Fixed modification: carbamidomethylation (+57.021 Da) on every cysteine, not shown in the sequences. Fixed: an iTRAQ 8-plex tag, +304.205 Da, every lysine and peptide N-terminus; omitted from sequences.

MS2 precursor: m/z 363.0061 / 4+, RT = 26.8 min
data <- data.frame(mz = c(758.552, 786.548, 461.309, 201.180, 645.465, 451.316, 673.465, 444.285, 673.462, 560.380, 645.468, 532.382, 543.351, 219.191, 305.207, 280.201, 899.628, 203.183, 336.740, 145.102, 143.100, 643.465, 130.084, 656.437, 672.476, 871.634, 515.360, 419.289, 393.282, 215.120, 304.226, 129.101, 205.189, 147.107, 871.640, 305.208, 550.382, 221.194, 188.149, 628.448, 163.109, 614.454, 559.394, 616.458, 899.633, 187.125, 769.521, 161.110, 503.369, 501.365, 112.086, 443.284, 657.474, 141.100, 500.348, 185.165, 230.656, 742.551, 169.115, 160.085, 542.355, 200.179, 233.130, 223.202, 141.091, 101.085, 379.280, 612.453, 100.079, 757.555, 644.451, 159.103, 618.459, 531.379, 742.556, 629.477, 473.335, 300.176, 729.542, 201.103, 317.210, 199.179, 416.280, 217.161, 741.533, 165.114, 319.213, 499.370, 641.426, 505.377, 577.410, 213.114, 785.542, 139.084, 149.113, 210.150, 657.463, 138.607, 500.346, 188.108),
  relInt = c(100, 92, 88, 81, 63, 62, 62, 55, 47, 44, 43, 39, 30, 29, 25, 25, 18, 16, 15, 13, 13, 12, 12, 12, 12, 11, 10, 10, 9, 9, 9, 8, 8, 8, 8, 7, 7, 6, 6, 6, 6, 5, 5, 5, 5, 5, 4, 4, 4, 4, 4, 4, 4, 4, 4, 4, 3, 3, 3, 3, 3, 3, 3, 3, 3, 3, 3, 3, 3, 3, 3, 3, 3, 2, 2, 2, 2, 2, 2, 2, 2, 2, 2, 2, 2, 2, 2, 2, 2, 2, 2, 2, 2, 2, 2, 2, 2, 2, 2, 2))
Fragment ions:
m/z 451.316: y1
m/z 550.382: y2
m/z 461.309: b1
m/z 560.380: b2
m/z 673.465: b3
m/z 786.548: b4
m/z 899.633: b5
m/z 543.351: b2-NH3
m/z 656.437: b3-NH3
m/z 769.521: b4-NH3
m/z 532.382: a2
m/z 645.468: a3
m/z 758.552: a4
m/z 871.634: a5
m/z 112.086: immonium R-NH3
Candidates:
1. RVILLVK (firm, 99%)
PTMs: only the fixed ones
Molecular formula: C54[13C]14H125N17[15N]2O14
Precursor mass error: -7.6 ppm
Matched intensity: 46%
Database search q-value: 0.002
Protein match: 6-phosphogluconate dehydrogenase, decarboxylating (Pgd, Q9DCD0)
Position in protein: 70-76
Species: Mus musculus
Observed mass: 1447.995 Da

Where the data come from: Sample origin: Mus musculus. The sample: material: cultured fibroblast cells; time: 24 h treatment; medium: DMEM with 10% fetal bovine serum; mixed in run: normal NIH-3T3 and Ras-transformed NIH-3T3 cells treated with vehicle (DMSO), geldanamycin, PU-H71 or pochoxime A. Proteolysis: trypsin. Instrument | TripleTOF 5600.